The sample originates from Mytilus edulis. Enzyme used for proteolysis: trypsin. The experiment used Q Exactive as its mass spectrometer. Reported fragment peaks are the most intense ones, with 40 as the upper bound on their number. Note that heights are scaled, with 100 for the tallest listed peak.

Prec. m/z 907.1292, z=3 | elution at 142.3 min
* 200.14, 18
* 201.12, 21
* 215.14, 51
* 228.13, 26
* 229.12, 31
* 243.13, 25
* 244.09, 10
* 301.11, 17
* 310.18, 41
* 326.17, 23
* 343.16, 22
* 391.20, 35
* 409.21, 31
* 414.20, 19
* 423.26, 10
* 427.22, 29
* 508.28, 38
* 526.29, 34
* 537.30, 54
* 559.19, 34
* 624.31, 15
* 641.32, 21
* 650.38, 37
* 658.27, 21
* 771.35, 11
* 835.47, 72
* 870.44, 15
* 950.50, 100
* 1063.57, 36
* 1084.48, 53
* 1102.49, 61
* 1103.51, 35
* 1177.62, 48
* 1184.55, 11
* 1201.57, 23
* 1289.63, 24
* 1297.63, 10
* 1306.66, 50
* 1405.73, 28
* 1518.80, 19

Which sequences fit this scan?
ELTTVDEENAVIVENLDGQINLYK
Estimated confidence: 0.99

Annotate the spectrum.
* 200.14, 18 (internal NL-CO)
* 201.12, 21 (internal TV)
* 215.14, 51 (a2)
* 228.13, 26 (internal NL)
* 229.12, 31 (internal VE)
* 243.13, 25 (b2)
* 244.09, 10 (internal EN)
* 301.11, 17 (internal DGQ)
* 310.18, 41 (y2)
* 326.17, 23 (b3-H2O)
* 343.16, 22 (internal VEN)
* 391.20, 35 (internal NLY)
* 409.21, 31 (?)
* 414.20, 19 (internal ENAV)
* 423.26, 10 (y3)
* 427.22, 29 (b4-H2O)
* 508.28, 38 (?)
* 526.29, 34 (b5-H2O)
* 537.30, 54 (y4)
* 559.19, 34 (?)
* 624.31, 15 (?)
* 641.32, 21 (?)
* 650.38, 37 (y5)
* 658.27, 21 (?)
* 771.35, 11 (?)
* 835.47, 72 (y7)
* 870.44, 15 (?)
* 950.50, 100 (y8)
* 1063.57, 36 (y9)
* 1084.48, 53 (b10-H2O)
* 1102.49, 61 (b10)
* 1103.51, 35 (?)
* 1177.62, 48 (y10)
* 1184.55, 11 (b11-NH3)
* 1201.57, 23 (b11)
* 1289.63, 24 (y11-NH3)
* 1297.63, 10 (b12-NH3)
* 1306.66, 50 (y11)
* 1405.73, 28 (y12)
* 1518.80, 19 (y13)

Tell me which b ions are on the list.
b2, b10 and b11.

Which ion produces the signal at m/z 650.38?
Peak m/z 650.38 -> y5: the last 5 residues (INLYK), charge 1+.

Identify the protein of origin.
ATPeF0D (MEDL_6716, A0A8S3Q7P2), residues 95 to 118.